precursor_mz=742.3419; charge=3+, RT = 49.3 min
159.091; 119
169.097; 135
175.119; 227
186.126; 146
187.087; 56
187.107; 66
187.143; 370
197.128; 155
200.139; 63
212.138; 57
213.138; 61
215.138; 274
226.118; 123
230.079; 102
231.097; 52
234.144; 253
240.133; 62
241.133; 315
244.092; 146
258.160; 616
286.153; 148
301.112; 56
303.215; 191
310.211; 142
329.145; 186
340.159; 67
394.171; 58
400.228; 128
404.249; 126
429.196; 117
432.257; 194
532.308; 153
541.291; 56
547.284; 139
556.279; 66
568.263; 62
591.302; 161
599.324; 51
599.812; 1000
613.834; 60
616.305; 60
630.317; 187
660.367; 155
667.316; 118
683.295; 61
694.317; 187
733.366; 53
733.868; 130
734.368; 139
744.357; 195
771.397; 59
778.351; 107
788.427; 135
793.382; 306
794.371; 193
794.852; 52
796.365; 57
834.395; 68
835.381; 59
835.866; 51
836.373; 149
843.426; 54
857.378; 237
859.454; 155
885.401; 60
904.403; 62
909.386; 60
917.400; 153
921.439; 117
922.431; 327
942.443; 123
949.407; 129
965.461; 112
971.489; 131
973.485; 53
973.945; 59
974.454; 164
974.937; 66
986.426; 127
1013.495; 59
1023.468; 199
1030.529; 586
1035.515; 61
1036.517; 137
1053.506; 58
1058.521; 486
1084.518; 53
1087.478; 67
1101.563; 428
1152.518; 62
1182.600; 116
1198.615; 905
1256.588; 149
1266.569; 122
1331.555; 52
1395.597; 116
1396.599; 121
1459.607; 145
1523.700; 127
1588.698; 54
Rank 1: ITLYM(ox)KEDQTEYM(ox)DEKR
Posterior probability: 99%
Modified residues: oxidation on M5 and oxidation on M13
Calculated monoisotopic mass: 2224.0028 Da
Precursor error: +0.5 ppm
Matched intensity: 27%
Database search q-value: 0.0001
Protein match: HSP90A (MEDL_57432, A0A8S3UNI6)
Organism: Mytilus edulis
Measured neutral mass: 2224.004 Da
Order not shown by the fragments: I1-T2, Y4-K6, E7-Q9
Peaks accounted for: 175.119 [y1], 187.143 [a2], 197.128 [b2-H2O], 215.138 [b2], 303.215 [y2], 310.211 [b3-H2O], 429.196 [y6^2], 432.257 [y3], 547.284 [y4], 630.317 [y5-CH4SO], 694.317 [y5], 793.382 [y6-CH4SO], 857.378 [y6], 917.400 [y14-CH4SO^2], 922.431 [y7-CH4SO], 949.407 [y14^2], 986.426 [y7], 1087.478 [y8], 1266.569 [y10-CH4SO], 1395.597 [y11-CH4SO], 1396.599 [y11-CH4SO iso1], 1459.607 [y11], 1523.700 [y12-CH4SO]

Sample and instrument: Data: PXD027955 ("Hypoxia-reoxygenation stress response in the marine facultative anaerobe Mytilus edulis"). Organism(s): Mytilus edulis. Sample conditions: material: digestive gland mitochondria; extract: phosphoprotein enrichment; treatment: hypoxia-reoxygenation (10 min anoxia, 15 min reoxygenation). Enzymatic digestion was performed using trypsin. What were the spectra measured on? Q Exactive.